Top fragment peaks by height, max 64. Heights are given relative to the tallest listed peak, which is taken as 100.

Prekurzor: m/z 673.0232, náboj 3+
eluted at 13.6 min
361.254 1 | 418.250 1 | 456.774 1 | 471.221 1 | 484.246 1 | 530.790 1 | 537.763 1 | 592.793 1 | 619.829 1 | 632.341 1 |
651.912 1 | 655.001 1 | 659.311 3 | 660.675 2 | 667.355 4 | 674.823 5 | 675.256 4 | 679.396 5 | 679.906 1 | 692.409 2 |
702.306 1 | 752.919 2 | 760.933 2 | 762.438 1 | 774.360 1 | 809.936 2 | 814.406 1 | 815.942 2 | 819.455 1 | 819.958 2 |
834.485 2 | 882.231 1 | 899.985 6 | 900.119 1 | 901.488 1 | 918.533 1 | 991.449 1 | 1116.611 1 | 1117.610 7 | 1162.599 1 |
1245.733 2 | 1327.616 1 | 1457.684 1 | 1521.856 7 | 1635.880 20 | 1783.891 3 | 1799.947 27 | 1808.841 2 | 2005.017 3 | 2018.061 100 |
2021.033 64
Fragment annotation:
- y5, 692.409
- y7 +AA, 834.485
- y10 +GPQ, 1116.611
- y12++ +LK, 679.396
- y13++ +Y, 760.933
- y14 +D, 1635.880
- y15++ +Y, 899.985
- y14-NH3++, 809.936
- b8-NH3++, 471.221
- p-NH3+++, 667.355
Likeliest peptide: AFYDYLKGPQAAEIFKR
How sure: 90%
Other possibilities: none
PTMs: none
Chemical formula: C96H141N23O25
Error: +0.4 ppm
Explained intensity: 14%
Bonds covered: 7 of 16
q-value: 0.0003
Organism: Escherichia coli
Measured neutral mass: 2016.048 Da

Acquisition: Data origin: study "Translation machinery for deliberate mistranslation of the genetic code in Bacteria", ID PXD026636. The sample material stems from Escherichia coli. Protease: trypsin. Measurements were performed with timsTOF Pro as the instrument.